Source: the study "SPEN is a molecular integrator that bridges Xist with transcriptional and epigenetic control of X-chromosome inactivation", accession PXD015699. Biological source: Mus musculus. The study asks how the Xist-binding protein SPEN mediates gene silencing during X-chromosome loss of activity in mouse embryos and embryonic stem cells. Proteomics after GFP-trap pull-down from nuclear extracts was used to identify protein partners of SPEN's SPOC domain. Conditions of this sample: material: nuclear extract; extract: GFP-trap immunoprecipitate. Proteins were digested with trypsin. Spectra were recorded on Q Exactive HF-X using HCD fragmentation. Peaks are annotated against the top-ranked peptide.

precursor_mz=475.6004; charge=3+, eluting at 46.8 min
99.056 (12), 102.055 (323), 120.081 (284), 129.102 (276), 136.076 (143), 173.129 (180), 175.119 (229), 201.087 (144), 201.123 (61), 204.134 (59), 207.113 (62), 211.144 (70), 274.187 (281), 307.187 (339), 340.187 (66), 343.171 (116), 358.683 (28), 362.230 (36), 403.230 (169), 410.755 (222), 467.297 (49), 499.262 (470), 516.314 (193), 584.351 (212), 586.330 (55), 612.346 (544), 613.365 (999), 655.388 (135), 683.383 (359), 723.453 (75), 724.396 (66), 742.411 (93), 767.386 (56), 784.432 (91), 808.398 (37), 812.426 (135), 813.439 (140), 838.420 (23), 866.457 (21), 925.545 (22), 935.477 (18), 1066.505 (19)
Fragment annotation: 175.12 [y1]; 274.19 [y2]; 403.23 [y3]; 516.31 [y4]; 613.37 [y5]; 307.19 [y5^2+]; 742.41 [y6]; 813.44 [y7]; 343.17 [b3]; 499.26 [b5]; 612.35 [b6]; 683.38 [b7]; 812.43 [b8]; 724.40 [y6-H2O]; 584.35 [a6]; 655.39 [a7]; 784.43 [a8]; 201.09 [int(AE)]; 211.14 [int(PL)]; 340.19 [int(EPL)]; 102.06 [immonium E]
ID: RADVGLAEPLEVR
Certainty: near certain, 99%
Modifications: none | Molecular formula: C61H105N19O20 | Precursor error: +0.7 ppm | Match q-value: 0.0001 | Protein match: Fanconi-associated nuclease 1 (Fan1, Q69ZT1) | Organism: Mus musculus | Observed mass: 1423.779 Da | Residues whose order the peaks leave open: R1-D3, V4-G5